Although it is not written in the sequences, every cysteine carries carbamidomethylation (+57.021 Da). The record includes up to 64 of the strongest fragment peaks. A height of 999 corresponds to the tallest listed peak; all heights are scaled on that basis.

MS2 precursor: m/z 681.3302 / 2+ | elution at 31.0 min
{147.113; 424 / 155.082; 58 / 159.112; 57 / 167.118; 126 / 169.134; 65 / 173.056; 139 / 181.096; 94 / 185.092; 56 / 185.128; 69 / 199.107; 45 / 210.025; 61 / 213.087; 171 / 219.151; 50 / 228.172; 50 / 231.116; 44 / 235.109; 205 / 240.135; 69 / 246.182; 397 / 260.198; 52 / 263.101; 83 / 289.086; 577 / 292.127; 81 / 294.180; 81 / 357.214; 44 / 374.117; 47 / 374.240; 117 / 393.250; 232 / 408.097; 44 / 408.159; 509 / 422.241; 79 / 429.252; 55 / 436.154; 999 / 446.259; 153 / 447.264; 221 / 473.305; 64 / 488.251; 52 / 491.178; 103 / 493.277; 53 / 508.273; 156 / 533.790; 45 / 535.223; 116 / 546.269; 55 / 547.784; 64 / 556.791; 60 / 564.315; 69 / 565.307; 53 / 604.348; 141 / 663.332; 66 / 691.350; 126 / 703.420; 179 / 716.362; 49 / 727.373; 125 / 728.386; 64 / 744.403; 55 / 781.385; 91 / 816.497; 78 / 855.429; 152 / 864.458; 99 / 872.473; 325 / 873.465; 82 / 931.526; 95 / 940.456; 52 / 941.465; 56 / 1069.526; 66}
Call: GDEEDIVMVNLK, 90%
Mods: none
Precursor mass error: -6.3 ppm
Residues the ladder does not order: G1-D2
Peaks accounted for:
{147.113; 424 <y(1)+> / 155.082; 58 <unassigned> / 159.112; 57 <unassigned> / 167.118; 126 <unassigned> / 169.134; 65 <unassigned> / 173.056; 139 <b(2)+> / 181.096; 94 <unassigned> / 185.092; 56 <unassigned> / 185.128; 69 <unassigned> / 199.107; 45 <unassigned> / 210.025; 61 <unassigned> / 213.087; 171 <unassigned> / 219.151; 50 <unassigned> / 228.172; 50 <unassigned> / 231.116; 44 <unassigned> / 235.109; 205 <unassigned> / 240.135; 69 <unassigned> / 246.182; 397 <unassigned> / 260.198; 52 <y(2)+> / 263.101; 83 <unassigned> / 289.086; 577 <unassigned> / 292.127; 81 <unassigned> / 294.180; 81 <unassigned> / 357.214; 44 <y(3)-NH3+> / 374.117; 47 <unassigned> / 374.240; 117 <y(3)+> / 393.250; 232 <unassigned> / 408.097; 44 <unassigned> / 408.159; 509 <unassigned> / 422.241; 79 <unassigned> / 429.252; 55 <unassigned> / 436.154; 999 <unassigned> / 446.259; 153 <unassigned> / 447.264; 221 <unassigned> / 473.305; 64 <y(4)+> / 488.251; 52 <unassigned> / 491.178; 103 <unassigned> / 493.277; 53 <unassigned> / 508.273; 156 <unassigned> / 533.790; 45 <unassigned> / 535.223; 116 <unassigned> / 546.269; 55 <unassigned> / 547.784; 64 <unassigned> / 556.791; 60 <unassigned> / 564.315; 69 <unassigned> / 565.307; 53 <unassigned> / 604.348; 141 <y(5)+> / 663.332; 66 <unassigned> / 691.350; 126 <unassigned> / 703.420; 179 <y(6)+> / 716.362; 49 <unassigned> / 727.373; 125 <unassigned> / 728.386; 64 <unassigned> / 744.403; 55 <unassigned> / 781.385; 91 <unassigned> / 816.497; 78 <y(7)+> / 855.429; 152 <unassigned> / 864.458; 99 <unassigned> / 872.473; 325 <unassigned> / 873.465; 82 <unassigned> / 931.526; 95 <y(8)+> / 940.456; 52 <unassigned> / 941.465; 56 <unassigned> / 1069.526; 66 <unassigned>}

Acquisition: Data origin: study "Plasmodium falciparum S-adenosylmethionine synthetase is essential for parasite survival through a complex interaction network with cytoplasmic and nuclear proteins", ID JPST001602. Sample conditions: organism: Plasmodium falciparum; strain: NF54; extract: streptavidin pull-down of biotinylated proteins; method: nanoLC-MS/MS Orbitrap Exploris 480 DDA positive mode. Digestion: trypsin. Which fragmentation method? HCD.